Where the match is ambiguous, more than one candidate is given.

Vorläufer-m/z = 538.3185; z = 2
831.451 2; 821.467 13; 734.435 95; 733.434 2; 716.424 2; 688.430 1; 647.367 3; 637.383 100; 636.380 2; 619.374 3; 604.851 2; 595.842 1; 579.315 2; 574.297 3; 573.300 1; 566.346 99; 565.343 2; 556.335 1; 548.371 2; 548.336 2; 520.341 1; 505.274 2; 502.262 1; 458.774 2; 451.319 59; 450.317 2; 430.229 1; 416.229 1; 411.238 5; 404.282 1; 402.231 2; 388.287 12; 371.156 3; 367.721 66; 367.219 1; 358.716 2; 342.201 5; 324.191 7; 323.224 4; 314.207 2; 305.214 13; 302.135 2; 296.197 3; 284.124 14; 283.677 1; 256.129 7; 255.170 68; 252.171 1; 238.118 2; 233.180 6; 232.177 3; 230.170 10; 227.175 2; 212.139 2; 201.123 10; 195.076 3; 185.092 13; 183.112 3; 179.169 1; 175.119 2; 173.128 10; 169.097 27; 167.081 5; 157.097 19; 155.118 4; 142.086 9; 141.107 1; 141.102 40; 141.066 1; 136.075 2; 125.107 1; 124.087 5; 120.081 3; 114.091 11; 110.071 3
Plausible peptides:
- [+42.0106]-VLSPADK[+304.2071]: very high, 99%
Modifications: acetylation on the N-terminus and a TMTpro tag on K7; Calculated mass: 1074.6246 Da; Error: -2.0 ppm; Explained intensity: 87%; Cleavages seen: 6 of 6; Taxon: Homo sapiens
Assignments: y1 = 451.319, y2 = 566.346, y3 = 637.383, y4 = 734.435, y4^2+ = 367.721, y5 = 821.467, y5^2+ = 411.238, b1 = 142.086, b2 = 255.170, b3 = 342.201, y2-H2O = 548.336, y3-H2O = 619.374, y4-H2O = 716.424, y4-H2O^2+ = 358.716, y5-H2O^2+ = 402.231, y6-H2O^2+ = 458.774, b3-H2O = 324.191, a1 = 114.091, a2 = 227.175, a3 = 314.207, internal PA-CO = 141.102, internal SP-CO = 157.097, internal SP-H2O = 167.081, internal PA = 169.097, internal LS-CO = 173.128, internal LS-H2O = 183.112, internal SP = 185.092, internal LS = 201.123, internal SPA-H2O = 238.118, internal SPA = 256.129, internal PAD = 284.124, internal SPAD = 371.156, intact tag = 305.214

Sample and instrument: The sample is from Homo sapiens. Proteolysis: trypsin. Run on Orbitrap Exploris 480, fragmented with HCD.